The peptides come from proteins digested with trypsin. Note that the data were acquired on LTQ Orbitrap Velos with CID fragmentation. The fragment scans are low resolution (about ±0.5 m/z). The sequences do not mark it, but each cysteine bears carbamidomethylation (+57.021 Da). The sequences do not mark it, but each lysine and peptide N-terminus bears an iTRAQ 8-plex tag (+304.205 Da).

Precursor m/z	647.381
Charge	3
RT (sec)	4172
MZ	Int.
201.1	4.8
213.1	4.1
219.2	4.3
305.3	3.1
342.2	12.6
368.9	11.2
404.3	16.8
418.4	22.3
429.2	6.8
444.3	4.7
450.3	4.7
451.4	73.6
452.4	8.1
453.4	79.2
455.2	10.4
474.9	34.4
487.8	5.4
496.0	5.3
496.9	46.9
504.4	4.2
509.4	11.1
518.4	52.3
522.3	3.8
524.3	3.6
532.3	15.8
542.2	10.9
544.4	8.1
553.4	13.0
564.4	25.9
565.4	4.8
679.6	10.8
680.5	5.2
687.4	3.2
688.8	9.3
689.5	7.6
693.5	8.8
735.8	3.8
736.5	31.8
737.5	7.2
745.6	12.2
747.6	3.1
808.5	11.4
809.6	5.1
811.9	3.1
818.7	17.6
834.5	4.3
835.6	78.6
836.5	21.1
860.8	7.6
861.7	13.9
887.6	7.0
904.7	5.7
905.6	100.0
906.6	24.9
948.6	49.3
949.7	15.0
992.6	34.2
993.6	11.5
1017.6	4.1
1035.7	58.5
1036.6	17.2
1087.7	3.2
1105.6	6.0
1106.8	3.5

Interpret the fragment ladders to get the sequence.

The neutral mass of the precursor (m/z 647.381, 3+) is 1939.121 Da.

y ladder, starting at 19.018 for water plus a proton, read from the C-terminus:
y1 451.4: +432.4 = K(+304.21)
y2 564.4: +113.0 = L/I
y3 693.5: +129.1 = E
y4 808.5: +115.0 = D
y5 905.6: +97.1 = P
y6 992.6: +87.0 = S
y7 1105.6: +113.0 = L/I
From the final y ion to the whole peptide (MH+): 834.5 = a gap that this step does not resolve

b series, N-terminal residue first, counted from a proton (1.007):
b1 404.3: +403.3 = V with the terminal +304.21
b2 532.3: +128.0 = Q
b3 679.6: +147.3 = F
b4 736.5: +56.9 = G
b5 835.6: +99.1 = V
b6 948.6: +113.0 = L/I
b7 1035.7: +87.1 = S

Match = VQFGVLSPDELK, mass (calc.) = 1939.124 Da. Telling L from I takes more than these masses.

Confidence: secure
Labelled peaks: 368.9 b4++, 404.3 b1, 418.4 b5++, 451.4 y1, 452.4 y1 isotope, 453.4 y5++, 474.9 b6++, 487.8 y6-H2O++, 496.9 y6++, 504.4 a2, 509.4 b7-H2O++, 518.4 b7++, 532.3 b2, 544.4 y7-H2O++, 553.4 y7++, 564.4 y2, 565.4 y2 isotope, 679.6 b3, 680.5 b3 isotope, 688.8 b10++, 693.5 y3, 736.5 b4, 737.5 b4 isotope, 745.6 b11++, 808.5 y4, 809.6 y4 isotope, 835.6 b5, 836.5 b5 isotope, 887.6 y5-H2O, 905.6 y5, 906.6 y5 isotope, 948.6 b6, 949.7 b6 isotope, 992.6 y6, 993.6 y6 isotope, 1017.6 b7-H2O, 1035.7 b7, 1036.6 b7 isotope, 1087.7 y7-H2O, 1105.6 y7, 1106.8 y7 isotope